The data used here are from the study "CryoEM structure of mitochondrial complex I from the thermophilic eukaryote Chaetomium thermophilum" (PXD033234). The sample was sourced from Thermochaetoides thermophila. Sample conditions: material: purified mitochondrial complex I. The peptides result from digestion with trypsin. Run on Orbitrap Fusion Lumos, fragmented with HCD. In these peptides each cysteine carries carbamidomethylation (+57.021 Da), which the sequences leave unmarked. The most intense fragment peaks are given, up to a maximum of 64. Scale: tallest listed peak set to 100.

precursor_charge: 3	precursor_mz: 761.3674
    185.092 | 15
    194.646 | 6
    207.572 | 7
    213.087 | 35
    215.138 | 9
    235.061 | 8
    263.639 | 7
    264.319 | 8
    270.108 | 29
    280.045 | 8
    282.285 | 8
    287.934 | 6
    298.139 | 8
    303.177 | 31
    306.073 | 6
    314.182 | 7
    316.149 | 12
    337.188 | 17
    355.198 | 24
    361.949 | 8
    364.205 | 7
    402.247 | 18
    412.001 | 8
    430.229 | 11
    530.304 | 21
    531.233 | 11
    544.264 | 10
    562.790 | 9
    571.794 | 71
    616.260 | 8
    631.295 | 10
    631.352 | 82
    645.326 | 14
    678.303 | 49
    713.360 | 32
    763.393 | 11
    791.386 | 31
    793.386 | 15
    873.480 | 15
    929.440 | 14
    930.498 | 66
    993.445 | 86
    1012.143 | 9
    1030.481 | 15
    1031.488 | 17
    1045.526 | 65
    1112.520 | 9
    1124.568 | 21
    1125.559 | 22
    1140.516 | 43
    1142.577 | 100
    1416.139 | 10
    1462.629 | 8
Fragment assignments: y(3)+ (303.177); y(4)+ (402.247); y(5)+ (530.304); y(6)+ (631.352); y(8)+ (873.480); y(9)+ (930.498); y(10)+ (1045.526); y(11)+ (1142.577); y(11)++ (571.794); y(12)++ (645.326); b(3)+ (314.182); b(5)+ (531.233); b(6)+ (678.303); b(7)+ (791.386); b(9)+ (993.445); b(10)+ (1140.516); y(11)-H2O+ (1124.568); y(11)-NH3+ (1125.559); y(11)-H2O++ (562.790); a(7)+ (763.393); a(10)+ (1112.520); internal PD-CO (185.092); internal PD (213.087); internal PDG (270.108); internal ISD-H2O (298.139); internal ISD (316.149)
First choice: KANCGFISDFPDGLETQVGAR
Reliability: 99%
Modifications: only the fixed ones | Elemental formula: C98H152N28O33S | Precursor mass error: +0.3 ppm | Explained intensity: 75% | Bond coverage: 13 of 20 | Protein's organism: Chaetomium thermophilum | Observed mass: 2281.080 Da